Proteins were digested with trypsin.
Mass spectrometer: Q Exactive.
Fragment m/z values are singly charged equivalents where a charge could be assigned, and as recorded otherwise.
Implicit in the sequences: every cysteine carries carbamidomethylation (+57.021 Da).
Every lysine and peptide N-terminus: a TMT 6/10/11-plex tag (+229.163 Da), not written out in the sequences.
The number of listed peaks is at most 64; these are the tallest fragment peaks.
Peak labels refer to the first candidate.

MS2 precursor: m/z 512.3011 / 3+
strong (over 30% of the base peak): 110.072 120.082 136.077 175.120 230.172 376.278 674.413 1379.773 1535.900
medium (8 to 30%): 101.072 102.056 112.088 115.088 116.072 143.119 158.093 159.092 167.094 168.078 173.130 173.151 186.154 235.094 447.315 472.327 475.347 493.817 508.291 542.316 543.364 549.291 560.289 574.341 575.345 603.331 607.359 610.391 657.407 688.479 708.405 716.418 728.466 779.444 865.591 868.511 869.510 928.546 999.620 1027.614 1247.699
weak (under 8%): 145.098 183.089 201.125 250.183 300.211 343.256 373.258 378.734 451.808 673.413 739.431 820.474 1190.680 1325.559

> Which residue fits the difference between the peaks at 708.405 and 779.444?
Gap: 71.039 | Match: alanine (A) | Residue mass: 71.037

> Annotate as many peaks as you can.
[(175.120, "y1 +R"), (508.291, "y4 +YGI"), (607.359, "y5 +V"), (708.405, "y6 +T"), (779.444, "y7 +A"), (343.256, "b1 +I"), (250.183, "b2(2+) +R"), (378.734, "b4(2+) +QE"), (928.546, "b6 +AT"), (1027.614, "b7 +V"), (1190.680, "b8 +Y"), (1247.699, "b9 +G"), (158.093, "y1-NH3"), (610.391, "b3-NH3"), (739.431, "b4-NH3"), (999.620, "a7"), (101.072, "immonium Q"), (102.056, "immonium E"), (112.088, "immonium R-NH3"), (136.077, "immonium Y"), (230.172, "tag ion")]

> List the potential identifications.
IRQEATVYGIR
Certainty: 0.99

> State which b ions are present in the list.
b1, b2, b4, b6, b7, b8 and b9.